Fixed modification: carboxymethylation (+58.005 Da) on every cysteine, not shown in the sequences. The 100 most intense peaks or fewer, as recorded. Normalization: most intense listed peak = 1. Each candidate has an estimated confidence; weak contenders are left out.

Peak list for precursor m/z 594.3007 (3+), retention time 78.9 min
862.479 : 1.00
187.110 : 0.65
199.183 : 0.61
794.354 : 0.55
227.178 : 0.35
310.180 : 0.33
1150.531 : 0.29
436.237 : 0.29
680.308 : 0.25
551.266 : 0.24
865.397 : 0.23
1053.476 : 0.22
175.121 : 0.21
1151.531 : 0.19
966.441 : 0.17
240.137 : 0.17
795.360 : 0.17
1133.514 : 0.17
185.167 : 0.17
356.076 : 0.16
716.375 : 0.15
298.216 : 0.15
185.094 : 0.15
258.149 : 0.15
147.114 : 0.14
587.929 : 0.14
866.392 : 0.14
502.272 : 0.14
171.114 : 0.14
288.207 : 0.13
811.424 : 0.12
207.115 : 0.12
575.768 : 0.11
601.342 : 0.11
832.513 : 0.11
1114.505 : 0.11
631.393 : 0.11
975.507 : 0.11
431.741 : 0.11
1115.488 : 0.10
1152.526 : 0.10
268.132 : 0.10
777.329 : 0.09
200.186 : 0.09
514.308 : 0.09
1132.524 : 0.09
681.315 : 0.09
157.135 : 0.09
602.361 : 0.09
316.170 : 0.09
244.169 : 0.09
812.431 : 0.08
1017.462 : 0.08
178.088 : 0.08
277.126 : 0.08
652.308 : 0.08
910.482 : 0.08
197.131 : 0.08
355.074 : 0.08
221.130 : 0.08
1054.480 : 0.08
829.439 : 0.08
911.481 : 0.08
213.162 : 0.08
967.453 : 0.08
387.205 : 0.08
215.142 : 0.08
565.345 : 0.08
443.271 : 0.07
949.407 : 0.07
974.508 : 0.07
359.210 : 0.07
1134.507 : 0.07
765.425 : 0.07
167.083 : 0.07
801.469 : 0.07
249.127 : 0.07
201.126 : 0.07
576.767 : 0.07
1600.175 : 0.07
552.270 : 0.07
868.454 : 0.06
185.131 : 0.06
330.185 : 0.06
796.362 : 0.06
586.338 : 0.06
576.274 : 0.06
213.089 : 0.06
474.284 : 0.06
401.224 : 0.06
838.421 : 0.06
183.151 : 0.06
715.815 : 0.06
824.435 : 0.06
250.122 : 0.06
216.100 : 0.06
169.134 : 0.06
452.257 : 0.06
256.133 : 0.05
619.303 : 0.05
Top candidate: IIAVSFPSTANEDNFR, probability 0.99
Explained intensity: 40% | Backbone bonds with an ion: 11 of 15 | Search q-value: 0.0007 | Precursor neutral mass: 1779.880 Da | Order taken from the database: V4-F6, N14-F15
Peak assignments:
ion	m/z
y1	175.121
a2	199.183
a2 13C	200.186
b2	227.178
AVS-H2O internal	240.137
AVS internal	258.149
b3	298.216
y3	436.237
y4	551.266
y4 13C	552.270
y10(2+)	575.768
y10(2+) 13C	576.274
b6	631.393
y5	680.308
y5 13C	681.315
y6-NH3	777.329
y6	794.354
y6 13C	795.360
y6 13C2	796.362
y7	865.397
y8-NH3	949.407
y8	966.441
y9	1053.476
y9 13C	1054.480
y10-H2O	1132.524
y10	1150.531
y10 13C	1151.531
y10 13C2	1152.526

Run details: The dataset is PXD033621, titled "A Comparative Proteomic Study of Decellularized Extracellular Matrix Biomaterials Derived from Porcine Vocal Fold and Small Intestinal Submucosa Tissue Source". The sample was taken from Sus scrofa. Recorded for this sample: material: small intestinal submucosa; treatment: decellularized (commercial). The enzyme used for digestion was trypsin. MS/MS acquired on Orbitrap Fusion.